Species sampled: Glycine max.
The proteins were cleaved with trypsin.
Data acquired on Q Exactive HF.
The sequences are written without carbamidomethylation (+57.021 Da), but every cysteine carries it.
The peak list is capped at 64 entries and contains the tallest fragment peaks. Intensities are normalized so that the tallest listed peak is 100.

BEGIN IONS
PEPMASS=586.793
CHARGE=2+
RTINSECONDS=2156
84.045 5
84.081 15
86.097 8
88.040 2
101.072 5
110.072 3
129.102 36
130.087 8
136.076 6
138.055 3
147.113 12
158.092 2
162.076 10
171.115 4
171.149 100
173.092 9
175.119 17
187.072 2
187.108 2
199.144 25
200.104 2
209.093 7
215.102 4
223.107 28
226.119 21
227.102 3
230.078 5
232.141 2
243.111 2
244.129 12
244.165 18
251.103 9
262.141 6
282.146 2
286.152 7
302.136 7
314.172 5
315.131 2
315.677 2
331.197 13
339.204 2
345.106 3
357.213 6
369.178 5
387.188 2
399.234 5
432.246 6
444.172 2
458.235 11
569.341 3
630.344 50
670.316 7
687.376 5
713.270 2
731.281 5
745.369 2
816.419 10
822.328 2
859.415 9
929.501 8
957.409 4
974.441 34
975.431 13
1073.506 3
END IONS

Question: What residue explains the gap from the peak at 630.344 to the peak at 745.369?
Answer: The interval measures 115.025 and matches aspartate (D), residue mass 115.027.

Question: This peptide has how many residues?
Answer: 11 amino acid residues.

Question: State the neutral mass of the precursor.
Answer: 1171.571 Da, which is the difference m/z − 1.00728 multiplied by 2.

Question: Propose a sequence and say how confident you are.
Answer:
#1 VVDNDPTTSPK - high, 99%

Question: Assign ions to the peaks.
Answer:
m/z 147.113: y1
m/z 244.165: y2
m/z 331.197: y3
m/z 432.246: y4
m/z 630.344: y6
m/z 315.677: y6²⁺
m/z 745.369: y7
m/z 859.415: y8
m/z 974.441: y9
m/z 1073.506: y10
m/z 199.144: b2
m/z 314.172: b3
m/z 129.102: y1-H2O
m/z 130.087: y1-NH3
m/z 957.409: y9-NH3
m/z 171.149: a2
m/z 187.108: int. VD-CO
m/z 215.102: int. VD
m/z 230.078: int. DN
m/z 345.106: int. DND
m/z 387.188: int. PTTS
m/z 444.172: int. VDND
m/z 84.081: K-NH3 immonium
m/z 88.040: D immonium

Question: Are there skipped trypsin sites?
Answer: No missed cleavages.

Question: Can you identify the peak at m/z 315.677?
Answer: For m/z 315.677, the assignment is y6²⁺: the last 6 residues (PTTSPK), charge 2+.

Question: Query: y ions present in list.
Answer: y1, y2, y3, y4, y6, y7, y8, y9 and y10.